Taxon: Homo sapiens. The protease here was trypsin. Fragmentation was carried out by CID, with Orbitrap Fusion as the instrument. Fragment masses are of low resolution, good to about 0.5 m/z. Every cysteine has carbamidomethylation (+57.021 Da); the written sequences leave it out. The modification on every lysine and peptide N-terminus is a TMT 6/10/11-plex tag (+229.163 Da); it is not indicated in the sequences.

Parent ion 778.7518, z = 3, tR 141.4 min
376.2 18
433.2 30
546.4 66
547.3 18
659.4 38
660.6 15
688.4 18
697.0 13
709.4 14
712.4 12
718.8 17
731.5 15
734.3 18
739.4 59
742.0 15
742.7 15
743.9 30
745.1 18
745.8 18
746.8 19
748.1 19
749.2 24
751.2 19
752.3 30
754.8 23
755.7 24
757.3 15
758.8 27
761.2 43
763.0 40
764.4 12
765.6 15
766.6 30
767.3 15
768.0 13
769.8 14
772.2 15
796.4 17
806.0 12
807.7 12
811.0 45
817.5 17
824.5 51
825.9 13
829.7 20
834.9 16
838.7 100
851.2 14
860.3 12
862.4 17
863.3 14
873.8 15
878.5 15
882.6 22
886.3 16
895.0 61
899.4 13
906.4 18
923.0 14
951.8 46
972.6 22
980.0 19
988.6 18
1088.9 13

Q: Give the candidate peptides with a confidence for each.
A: FFSTLYENCFHILGK
Estimated probability: 99%

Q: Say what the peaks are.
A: 376.2 (y1), 433.2 (y2), 546.4 (y3), 547.3 (y3 iso1), 659.4 (y4), 660.6 (y4 iso1), 712.4 (b4), 769.8 (b10 2+), 796.4 (y5), 838.7 (b11 2+), 862.4 (y12 2+), 895.0 (b12 2+), 951.8 (b13 2+), 980.0 (b14 2+ or y14 2+), 988.6 (b6)